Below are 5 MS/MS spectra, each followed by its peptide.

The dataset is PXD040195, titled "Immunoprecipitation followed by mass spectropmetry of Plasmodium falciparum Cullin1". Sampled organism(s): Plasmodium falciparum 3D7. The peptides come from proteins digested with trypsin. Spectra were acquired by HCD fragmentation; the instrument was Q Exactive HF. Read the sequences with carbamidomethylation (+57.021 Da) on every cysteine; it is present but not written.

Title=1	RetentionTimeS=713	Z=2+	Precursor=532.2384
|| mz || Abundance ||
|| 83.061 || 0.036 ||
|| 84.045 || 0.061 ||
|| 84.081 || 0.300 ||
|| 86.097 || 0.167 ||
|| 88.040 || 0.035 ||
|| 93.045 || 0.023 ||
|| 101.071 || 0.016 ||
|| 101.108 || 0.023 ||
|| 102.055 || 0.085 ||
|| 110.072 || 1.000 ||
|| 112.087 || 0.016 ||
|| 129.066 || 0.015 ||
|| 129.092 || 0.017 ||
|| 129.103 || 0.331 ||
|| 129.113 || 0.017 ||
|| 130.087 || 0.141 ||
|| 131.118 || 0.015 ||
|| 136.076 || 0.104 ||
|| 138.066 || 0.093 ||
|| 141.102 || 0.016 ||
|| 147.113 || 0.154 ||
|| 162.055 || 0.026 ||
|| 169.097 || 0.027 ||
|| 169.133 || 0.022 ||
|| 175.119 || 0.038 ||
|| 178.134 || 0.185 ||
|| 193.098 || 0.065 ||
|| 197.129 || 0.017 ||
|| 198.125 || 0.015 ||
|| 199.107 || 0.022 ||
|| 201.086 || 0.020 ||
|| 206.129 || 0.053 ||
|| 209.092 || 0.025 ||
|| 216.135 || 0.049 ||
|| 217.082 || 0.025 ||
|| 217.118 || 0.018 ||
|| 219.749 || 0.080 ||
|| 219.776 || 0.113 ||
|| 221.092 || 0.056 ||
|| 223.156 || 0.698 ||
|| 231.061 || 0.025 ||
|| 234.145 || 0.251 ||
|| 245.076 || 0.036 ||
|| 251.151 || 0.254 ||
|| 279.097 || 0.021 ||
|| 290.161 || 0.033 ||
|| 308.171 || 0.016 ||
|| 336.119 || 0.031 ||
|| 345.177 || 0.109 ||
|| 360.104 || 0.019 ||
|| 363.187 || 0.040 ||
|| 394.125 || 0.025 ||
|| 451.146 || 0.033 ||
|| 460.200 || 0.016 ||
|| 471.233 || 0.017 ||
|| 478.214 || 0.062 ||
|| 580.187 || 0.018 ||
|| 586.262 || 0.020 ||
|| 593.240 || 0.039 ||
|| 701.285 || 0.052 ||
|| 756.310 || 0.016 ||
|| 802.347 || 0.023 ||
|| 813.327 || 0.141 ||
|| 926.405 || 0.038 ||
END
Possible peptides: {"HIGYDDESK": "firm"}
Elemental formula: C45H66N12O18; Backbone bonds with an ion: 8 of 8; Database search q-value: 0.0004
Fragment ions: Imm-H at 110.072; a2 at 223.156; y1-H2O at 129.103; Imm-K-NH3 at 84.081; b2 at 251.151; y2 at 234.145; Imm-L/I at 86.097; y1 at 147.113; y7 at 813.327; y1-NH3 at 130.087; y3-H2O at 345.177; Imm-Y at 136.076; Imm-E at 102.055; internal GY-CO at 193.098; y4 at 478.214; Imm-E-H2O at 84.045; internal GY at 221.092; b6 at 701.285; y2-H2O at 216.135; y3 at 363.187; y5 at 593.240; y8 at 926.405; internal DE at 245.076; Imm-D at 88.040; internal GYDD at 451.146; b3-H2O at 290.161; internal GYD at 336.119; internal DD at 231.061; internal YDD at 394.125; internal ES at 217.082; Imm-K at 101.108; internal YD at 279.097; b5 at 586.262; internal DDE at 360.104; y2-NH3 at 217.118; b4 at 471.233; y4-H2O at 460.200; y6 at 756.310; b3 at 308.171

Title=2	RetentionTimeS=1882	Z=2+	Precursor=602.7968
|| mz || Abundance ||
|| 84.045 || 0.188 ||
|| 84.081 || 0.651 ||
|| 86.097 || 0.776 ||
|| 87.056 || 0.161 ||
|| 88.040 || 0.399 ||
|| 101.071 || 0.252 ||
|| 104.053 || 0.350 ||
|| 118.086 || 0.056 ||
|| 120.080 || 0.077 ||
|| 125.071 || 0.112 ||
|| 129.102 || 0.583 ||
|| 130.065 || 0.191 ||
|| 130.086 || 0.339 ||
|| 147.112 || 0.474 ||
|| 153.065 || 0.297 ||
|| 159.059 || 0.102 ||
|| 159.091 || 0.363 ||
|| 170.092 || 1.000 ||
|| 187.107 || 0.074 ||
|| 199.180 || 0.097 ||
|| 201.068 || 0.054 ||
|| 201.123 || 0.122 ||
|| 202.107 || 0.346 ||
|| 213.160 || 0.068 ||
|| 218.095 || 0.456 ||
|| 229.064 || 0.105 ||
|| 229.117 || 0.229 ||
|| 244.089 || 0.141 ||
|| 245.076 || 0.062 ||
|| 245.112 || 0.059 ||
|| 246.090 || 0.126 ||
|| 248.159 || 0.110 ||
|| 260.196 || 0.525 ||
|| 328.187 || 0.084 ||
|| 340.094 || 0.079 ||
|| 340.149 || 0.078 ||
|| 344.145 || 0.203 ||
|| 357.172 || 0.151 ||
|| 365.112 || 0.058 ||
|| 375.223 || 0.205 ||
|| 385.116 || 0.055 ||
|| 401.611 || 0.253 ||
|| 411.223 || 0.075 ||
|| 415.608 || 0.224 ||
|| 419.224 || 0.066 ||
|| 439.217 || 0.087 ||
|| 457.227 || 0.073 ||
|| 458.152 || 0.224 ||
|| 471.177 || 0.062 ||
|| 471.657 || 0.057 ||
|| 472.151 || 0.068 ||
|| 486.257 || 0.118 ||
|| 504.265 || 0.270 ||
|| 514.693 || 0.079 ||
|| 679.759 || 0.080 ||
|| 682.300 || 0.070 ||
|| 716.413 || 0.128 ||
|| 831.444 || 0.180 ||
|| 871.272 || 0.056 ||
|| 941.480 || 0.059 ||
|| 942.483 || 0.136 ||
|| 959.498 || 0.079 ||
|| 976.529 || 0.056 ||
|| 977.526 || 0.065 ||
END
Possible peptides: {"NMQDLVEDLK": "firm"}
Elemental formula: C50H85N13O19S; Backbone bonds with an ion: 7 of 9; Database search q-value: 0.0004
Fragment ions: Imm-L/I at 86.097; Imm-K-NH3 at 84.081; y1-H2O at 129.102; y2 at 260.196; y1 at 147.112; a2 at 218.095; Imm-D at 88.040; Imm-M at 104.053; y1-NH3 at 130.086; y4 at 504.265; Imm-Q at 101.071; y3 at 375.223; internal VED at 344.145; Imm-E-H2O at 84.045; y7 at 831.444; a1 at 87.056; y8-NH3 at 942.483; y6 at 716.413; b2 at 246.090; y4-H2O at 486.257; b2-NH3 at 229.064; internal DLV at 328.187; y8 at 959.498; internal DLVE at 457.227; b4-NH3 at 472.151

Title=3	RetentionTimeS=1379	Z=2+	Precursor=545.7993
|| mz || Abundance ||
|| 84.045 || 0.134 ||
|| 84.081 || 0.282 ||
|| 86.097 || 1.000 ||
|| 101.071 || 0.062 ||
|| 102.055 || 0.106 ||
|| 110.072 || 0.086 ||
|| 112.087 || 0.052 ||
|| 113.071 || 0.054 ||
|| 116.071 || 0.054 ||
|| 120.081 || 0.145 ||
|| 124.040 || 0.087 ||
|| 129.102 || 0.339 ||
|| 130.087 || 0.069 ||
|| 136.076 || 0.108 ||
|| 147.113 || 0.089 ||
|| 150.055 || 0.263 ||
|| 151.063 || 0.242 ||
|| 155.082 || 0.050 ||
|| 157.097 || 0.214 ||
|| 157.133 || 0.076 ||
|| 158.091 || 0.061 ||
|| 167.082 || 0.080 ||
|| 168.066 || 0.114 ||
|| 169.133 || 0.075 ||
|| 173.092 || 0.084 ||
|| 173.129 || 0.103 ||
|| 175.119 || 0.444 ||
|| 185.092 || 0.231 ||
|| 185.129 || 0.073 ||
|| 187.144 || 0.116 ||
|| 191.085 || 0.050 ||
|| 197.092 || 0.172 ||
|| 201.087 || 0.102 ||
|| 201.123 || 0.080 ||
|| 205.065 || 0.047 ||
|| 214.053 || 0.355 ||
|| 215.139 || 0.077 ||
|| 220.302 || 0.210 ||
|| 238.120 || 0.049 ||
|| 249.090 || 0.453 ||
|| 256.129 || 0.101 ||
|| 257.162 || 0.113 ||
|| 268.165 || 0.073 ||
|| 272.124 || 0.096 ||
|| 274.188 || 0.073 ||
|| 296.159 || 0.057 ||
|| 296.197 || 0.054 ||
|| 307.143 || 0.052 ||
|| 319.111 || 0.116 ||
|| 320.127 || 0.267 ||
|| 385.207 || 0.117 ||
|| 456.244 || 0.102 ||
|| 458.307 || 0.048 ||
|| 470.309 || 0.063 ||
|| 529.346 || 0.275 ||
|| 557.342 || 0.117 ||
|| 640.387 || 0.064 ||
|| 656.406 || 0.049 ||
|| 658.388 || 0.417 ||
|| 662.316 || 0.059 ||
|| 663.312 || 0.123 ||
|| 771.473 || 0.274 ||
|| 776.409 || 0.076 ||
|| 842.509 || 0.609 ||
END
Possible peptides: {"TM(ox)AIEAAIVR": "firm"}
Elemental formula: C46H83N13O15S; Backbone bonds with an ion: 7 of 9; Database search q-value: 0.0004
Fragment ions: Imm-L/I at 86.097; y8 at 842.509; b2 at 249.090; y1 at 175.119; y6 at 658.388; y5 at 529.346; y7 at 771.473; b3 at 320.127; b2-CH4SO at 185.092; Imm-E-H2O at 84.045; internal AIEA at 385.207; y2-NH3 at 257.162; Imm-E at 102.055; internal EA at 201.087; b3-CH4SO at 256.129; internal EAA at 272.124; internal EA-CO at 173.092; internal AI-CO at 157.133; internal AI at 185.129; y2 at 274.188; y1-NH3 at 158.091; Imm-R-NH3 at 112.087; y4 at 458.307

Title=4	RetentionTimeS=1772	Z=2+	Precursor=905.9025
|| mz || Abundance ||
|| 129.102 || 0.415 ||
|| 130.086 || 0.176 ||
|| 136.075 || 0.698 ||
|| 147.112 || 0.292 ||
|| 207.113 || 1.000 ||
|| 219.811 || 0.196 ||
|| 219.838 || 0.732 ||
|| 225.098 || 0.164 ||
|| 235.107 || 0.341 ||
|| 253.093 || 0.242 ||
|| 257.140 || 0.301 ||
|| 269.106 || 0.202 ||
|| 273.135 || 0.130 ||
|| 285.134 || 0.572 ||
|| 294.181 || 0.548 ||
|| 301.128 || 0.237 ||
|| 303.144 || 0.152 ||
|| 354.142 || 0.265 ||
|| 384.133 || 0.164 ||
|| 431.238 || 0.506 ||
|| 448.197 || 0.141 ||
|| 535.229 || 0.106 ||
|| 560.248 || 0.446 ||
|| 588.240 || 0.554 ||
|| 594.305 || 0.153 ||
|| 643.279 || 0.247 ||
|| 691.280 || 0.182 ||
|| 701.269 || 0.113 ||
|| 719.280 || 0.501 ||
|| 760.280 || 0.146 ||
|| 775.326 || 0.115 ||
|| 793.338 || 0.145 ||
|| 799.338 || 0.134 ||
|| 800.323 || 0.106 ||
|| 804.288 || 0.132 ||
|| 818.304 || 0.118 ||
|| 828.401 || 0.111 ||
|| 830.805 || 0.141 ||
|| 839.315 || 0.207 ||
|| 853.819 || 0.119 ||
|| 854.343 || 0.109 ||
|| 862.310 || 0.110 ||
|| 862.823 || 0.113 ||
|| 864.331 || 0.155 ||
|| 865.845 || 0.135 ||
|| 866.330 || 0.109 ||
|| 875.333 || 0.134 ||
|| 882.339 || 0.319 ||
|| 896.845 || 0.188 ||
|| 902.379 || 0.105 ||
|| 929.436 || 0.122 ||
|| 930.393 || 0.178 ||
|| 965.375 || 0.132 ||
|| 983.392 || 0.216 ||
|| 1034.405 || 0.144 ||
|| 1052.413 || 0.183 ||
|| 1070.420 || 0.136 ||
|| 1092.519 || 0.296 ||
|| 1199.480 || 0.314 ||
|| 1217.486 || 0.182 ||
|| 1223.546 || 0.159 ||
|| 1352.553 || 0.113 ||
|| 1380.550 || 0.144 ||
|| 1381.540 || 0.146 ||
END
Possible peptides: {"SFTDHMYTSFYHFK": "firm"}
Elemental formula: C86H111N19O23S; Backbone bonds with an ion: 10 of 13; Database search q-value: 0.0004
Fragment ions: a2 at 207.113; Imm-Y at 136.075; internal HF at 285.134; b5 at 588.240; y2 at 294.181; y3 at 431.238; b6 at 719.280; a5 at 560.248; y1-H2O at 129.102; b2 at 235.107; b7 at 882.339; b10-H2O at 1199.480; internal HF-CO at 257.140; y8 at 1092.519; y1 at 147.112; internal TDH at 354.142; internal DH at 253.093; internal YH at 301.128; b8 at 983.392; internal HM at 269.106; b9-H2O at 1052.413; b10 at 1217.486; a6 at 691.280; y1-NH3 at 130.086; internal DH-CO at 225.098; internal DHM at 384.133; y9 at 1223.546; b7-H2O at 864.331; y4 at 594.305; b11 at 1380.550; internal FYH at 448.197; b9 at 1070.420; b8-H2O at 965.375; internal YH-CO at 273.135; b6-H2O at 701.269; a11 at 1352.553; y6 at 828.401; a7 at 854.343; internal SFYH at 535.229

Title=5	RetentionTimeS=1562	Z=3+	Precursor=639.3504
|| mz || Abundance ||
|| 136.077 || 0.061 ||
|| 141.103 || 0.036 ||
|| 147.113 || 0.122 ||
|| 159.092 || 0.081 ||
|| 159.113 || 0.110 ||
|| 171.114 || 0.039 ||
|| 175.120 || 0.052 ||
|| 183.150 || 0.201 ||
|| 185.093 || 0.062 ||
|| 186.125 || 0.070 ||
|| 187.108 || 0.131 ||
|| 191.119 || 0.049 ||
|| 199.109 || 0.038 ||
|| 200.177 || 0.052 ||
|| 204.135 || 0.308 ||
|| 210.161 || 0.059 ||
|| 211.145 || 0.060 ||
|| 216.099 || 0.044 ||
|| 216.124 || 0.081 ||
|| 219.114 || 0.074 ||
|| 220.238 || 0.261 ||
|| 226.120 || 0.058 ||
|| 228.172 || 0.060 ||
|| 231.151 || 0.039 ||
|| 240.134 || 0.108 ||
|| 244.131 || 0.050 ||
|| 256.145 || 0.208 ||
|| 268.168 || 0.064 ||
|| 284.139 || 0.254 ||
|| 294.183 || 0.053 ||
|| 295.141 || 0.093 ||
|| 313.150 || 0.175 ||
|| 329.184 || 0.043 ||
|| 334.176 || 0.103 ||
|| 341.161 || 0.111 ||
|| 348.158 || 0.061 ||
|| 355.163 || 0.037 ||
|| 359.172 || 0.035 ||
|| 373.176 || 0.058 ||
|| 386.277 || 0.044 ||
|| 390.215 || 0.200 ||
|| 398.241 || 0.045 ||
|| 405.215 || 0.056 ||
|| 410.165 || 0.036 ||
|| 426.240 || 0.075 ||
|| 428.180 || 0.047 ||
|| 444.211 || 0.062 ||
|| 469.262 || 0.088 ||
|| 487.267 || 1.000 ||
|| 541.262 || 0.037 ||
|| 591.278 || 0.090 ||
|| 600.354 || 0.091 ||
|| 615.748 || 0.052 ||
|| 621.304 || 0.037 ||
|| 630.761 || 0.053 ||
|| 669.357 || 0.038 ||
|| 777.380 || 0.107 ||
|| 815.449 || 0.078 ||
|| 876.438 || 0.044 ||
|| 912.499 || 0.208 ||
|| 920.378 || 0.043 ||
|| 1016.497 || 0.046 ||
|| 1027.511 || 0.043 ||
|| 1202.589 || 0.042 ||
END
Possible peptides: {"KVSVFAEKDPSQIPWGK": "firm"}
Elemental formula: C89H138N22O25; Backbone bonds with an ion: 9 of 16; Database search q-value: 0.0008
Fragment ions: y4 at 487.267; y2 at 204.135; internal PW at 284.139; internal PW-CO at 256.145; y8 at 912.499; y3 at 390.215; internal PSQ at 313.150; y2-NH3 at 187.108; y1 at 147.113; internal PWG at 341.161; internal SVF at 334.176; internal PSQ-H2O at 295.141; y5 at 600.354; Imm-W at 159.092; y7 at 815.449; internal PSQI at 426.240; internal FA at 219.114; y2-H2O at 186.125; internal PS at 185.093; internal AEKD at 444.211; internal FAE at 348.158; b2 at 228.172; b2-NH3 at 211.145; b2-H2O at 210.161; internal EKD at 373.176; internal SVFA at 405.215; a2 at 200.177; internal KD at 244.131; internal FA-CO at 191.119; internal DPSQ at 428.180; internal SQ at 216.099; internal AEK at 329.184; y9 at 1027.511; y12-H2O 2+ at 669.357; internal EKD-H2O at 355.163